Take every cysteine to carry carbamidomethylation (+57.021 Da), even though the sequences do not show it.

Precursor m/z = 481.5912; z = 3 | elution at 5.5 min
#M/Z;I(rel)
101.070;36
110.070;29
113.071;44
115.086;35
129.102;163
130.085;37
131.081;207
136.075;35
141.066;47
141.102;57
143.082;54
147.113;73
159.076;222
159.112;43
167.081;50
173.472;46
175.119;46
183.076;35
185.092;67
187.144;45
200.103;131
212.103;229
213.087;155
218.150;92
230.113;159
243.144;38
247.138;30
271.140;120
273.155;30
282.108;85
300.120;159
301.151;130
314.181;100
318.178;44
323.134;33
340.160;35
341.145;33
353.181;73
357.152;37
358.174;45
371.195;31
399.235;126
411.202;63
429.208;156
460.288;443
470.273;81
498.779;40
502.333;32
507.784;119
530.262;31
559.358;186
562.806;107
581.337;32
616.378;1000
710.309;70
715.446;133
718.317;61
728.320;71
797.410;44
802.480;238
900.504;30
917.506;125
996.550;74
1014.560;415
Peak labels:
- 147.113: y1 +K
- 218.150: y2 +A
- 460.288: y3 +K(+114.04)
- 559.358: y4 +V
- 616.378: y5 +G
- 715.446: y6 +V
- 802.480: y7 +S
- 917.506: y8 +D
- 1014.560: y9 +P
- 507.784: y9^2
- 159.076: b2 +AS
- 230.113: b3 +A
- 301.151: b4 +A
- 429.208: b5 +Q
- 728.320: b8 +PDS
- 129.102: y1-H2O
- 130.085: y1-NH3
- 996.550: y9-H2O
- 498.779: y9-H2O^2
- 562.806: y10-H2O^2
- 141.066: b2-H2O
- 212.103: b3-H2O
- 411.202: b5-H2O
- 710.309: b8-H2O
- 131.081: a2
- 273.155: a4
- 115.086: int(AA-CO)
- 143.082: int(AA)
- 185.092: int(PD-CO)
- 200.103: int(AQ)
- 213.087: int(PD)
- 271.140: int(AAQ)
- 282.108: int(PDS-H2O)
- 300.120: int(PDS)
- 314.181: int(K(+114.04)A)
- 341.145: int(QPD)
- 358.174: int(SAAQ)
- 399.235: int(GVK(+114.04))
- 470.273: int(GVK(+114.04)A)
- 101.070: Q immonium
Candidate sequences:
- ASAAQPDSVGVK(+114.04)AK (confidence 99%)
Chemical formula: C60H103N19O22 | Monoisotopic mass: 1441.7525 Da | Mass error: -0.5 ppm | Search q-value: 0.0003 | Protein match: E3 ubiquitin/ISG15 ligase TRIM25 (Trim25, Q61510) | Taxon: Mus musculus | Residues the ladder does not order: A1-S2

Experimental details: Taxonomy: Mus musculus. Experimental condition: material: liver tissue; health: hepatocellular carcinoma. Peptides were produced with trypsin as the protease. Which instrument and fragmentation? Orbitrap Fusion and HCD.